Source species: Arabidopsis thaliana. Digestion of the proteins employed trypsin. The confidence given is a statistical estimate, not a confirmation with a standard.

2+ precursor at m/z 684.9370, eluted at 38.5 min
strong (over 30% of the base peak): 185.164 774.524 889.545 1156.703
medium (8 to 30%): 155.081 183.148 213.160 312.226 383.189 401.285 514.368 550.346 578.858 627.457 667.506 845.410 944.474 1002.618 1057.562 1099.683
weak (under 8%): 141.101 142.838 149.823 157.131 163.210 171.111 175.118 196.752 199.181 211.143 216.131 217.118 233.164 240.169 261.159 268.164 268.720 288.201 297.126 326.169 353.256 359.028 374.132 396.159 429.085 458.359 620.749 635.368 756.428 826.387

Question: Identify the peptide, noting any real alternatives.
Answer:
- VLGPLDFILILR [secure]

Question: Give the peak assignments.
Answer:
155.08	int GP
171.11	int LG
175.12	y1
183.15	int PL-CO
185.16	a2
211.14	int PL
213.16	b2
233.16	int FI-CO
261.16	int FI
268.16	int LGP
288.20	y2
326.17	int PLD
383.19	int GPLD
401.29	y3
514.37	y4
550.35	y9++
578.86	y10++
627.46	y5
774.52	y6
889.55	y7
1002.62	y8
1099.68	y9
1156.70	y10

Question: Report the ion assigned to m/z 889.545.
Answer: At m/z 889.545: y7, corresponding to the last 7 residues (DFILILR), charge 1+.

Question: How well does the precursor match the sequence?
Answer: Expected m/z 684.9343; deviation +3.9 ppm.

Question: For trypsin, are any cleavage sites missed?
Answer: None.

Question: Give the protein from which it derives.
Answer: Sucrose nonfermenting 4-like protein (SNF4, Q944A6), residues 209 to 220 (not unique: other genes encoding it, 2).